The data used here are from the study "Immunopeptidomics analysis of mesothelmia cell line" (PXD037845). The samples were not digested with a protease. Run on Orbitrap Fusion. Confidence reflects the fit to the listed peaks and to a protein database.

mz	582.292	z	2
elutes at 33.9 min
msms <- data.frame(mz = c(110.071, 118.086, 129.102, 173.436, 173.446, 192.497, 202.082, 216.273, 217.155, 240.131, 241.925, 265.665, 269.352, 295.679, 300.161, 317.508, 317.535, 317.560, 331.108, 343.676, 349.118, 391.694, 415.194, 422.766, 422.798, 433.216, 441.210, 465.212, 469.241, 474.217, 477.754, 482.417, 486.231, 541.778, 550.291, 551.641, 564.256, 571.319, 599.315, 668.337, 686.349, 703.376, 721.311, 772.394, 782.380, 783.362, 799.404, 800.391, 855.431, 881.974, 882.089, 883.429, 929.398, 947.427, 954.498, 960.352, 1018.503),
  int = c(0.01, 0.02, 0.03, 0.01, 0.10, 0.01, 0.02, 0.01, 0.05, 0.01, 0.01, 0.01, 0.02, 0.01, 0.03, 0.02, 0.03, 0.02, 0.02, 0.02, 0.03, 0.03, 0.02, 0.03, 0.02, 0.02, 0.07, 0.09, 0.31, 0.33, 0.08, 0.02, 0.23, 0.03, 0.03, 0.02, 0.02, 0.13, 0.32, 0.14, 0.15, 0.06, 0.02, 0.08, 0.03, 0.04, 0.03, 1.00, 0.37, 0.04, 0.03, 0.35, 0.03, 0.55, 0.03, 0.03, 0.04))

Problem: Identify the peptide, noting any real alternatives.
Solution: REEAISNM(ox)VV
Probability: 99%

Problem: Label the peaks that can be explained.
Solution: y_1 at 118.086 | int SN at 202.082 | y_2 at 217.155 | b_5++ at 300.161 | int SNM(ox)-H2O at 331.108 | b_6++ at 343.676 | int SNM(ox) at 349.118 | b_7-H2O++ at 391.694 | b_3 at 415.194 | b_8-H2O++ at 465.212 | b_8++ at 474.217 | b_4 at 486.231 | precursor-CH4SO++ at 550.291 | a_5 at 571.319 | b_5 at 599.315 | b_6-H2O at 668.337 | b_6 at 686.349 | a_7 at 772.394 | b_7-H2O at 782.380 | b_7-NH3 at 783.362 | b_7 at 800.391 | b_8-CH4SO at 883.429 | b_8 at 947.427

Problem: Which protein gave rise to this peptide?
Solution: Acetyl-CoA carboxylase 1 (ACACA, Q13085), residues 567 to 576 (not unique: other genes encoding it, 1).

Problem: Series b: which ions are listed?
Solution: b3, b4, b5, b6, b7 and b8.

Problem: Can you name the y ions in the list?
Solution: y1 and y2.

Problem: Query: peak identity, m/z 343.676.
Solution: m/z: 343.676 | Ion: b_6++ | Description: the first 6 residues (REEAIS), charge 2+